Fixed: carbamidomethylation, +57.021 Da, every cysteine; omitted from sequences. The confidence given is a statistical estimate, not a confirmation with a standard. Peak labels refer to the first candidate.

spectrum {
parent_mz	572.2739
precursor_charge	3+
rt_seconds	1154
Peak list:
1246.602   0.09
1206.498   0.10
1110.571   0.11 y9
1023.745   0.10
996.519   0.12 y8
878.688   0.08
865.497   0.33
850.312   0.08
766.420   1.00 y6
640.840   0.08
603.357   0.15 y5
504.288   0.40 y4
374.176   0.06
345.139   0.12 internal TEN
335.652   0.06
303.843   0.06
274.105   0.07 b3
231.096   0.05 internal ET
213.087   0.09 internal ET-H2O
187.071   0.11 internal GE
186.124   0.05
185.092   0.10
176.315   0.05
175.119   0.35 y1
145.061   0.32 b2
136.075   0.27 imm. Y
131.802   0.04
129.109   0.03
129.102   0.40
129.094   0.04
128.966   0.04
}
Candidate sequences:
#1 SGETTENMVYVNSKR, 99%
Chemical formula: C70H115N21O27S
Calculated monoisotopic mass: 1713.7992 Da
Mass error: +0.4 ppm
Intensity explained: 64%
Bonds covered: 8 of 14
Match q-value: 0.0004
Source protein: Intestinal mucin-like protein (LOC106591145, A0ABM3CIE7)
Residues: 385-399
Order not fixed by the main ion series: S1-G2, T4-E6, M8-V9, N12-K14

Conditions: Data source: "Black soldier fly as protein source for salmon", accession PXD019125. Derived from Salmo salar. The sample: material: skin mucus; time: 7 weeks of feeding. The protease used was trypsin. The mass spectrometer used was Q Exactive, with HCD as the fragmentation method.